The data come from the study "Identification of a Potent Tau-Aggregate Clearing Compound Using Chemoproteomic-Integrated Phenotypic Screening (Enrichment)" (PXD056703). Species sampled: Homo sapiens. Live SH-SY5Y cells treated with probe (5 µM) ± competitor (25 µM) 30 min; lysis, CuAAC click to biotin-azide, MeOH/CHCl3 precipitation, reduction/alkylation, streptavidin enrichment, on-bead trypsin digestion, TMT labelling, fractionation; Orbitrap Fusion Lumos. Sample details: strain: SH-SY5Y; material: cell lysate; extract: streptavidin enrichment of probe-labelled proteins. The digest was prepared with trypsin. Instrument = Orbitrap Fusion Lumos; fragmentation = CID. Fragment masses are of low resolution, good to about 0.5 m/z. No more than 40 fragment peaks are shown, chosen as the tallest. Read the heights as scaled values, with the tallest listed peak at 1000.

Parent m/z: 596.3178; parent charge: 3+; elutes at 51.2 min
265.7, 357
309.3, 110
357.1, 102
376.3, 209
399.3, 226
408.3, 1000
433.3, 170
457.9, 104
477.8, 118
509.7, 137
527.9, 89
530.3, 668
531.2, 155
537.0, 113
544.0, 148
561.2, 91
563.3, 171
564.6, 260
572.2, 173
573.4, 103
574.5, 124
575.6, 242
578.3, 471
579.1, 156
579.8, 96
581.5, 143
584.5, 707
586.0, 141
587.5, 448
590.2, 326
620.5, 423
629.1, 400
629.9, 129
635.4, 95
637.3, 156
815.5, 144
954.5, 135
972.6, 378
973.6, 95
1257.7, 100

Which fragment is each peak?
376.3 (y1 +K[+229.1629]), 433.3 (y2 +G), 530.3 (y3 +P), 265.7 (y3^2), 309.3 (y4^2 +S), 815.5 (y6 +PT), 408.3 (y6^2), 457.9 (y7^2 +V), 537.0 (y9^2 +GT), 572.2 (y10^2 +A), 637.3 (y11^2 +E), 972.6 (b11), 586.0 (b13^2 +PT), 1257.7 (b14 +S), 629.1 (b14^2), 527.9 (y9-18^2), 563.3 (y10-18^2), 954.5 (b11-18), 477.8 (b11-18^2), 620.5 (b14-18^2), 590.2 (parent-18^3), 531.2 (y3 iso1), 973.6 (b11 iso1)

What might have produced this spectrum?
  ELSGGAEAGTVPTSPGK[+229.1629] (99%)

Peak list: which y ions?
y1, y2, y3, y4, y6, y7, y9, y10 and y11.

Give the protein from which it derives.
Ras GTPase-activating protein 4 (RASA4, O43374), residues 747 to 763 (not unique: other genes encoding it, 1).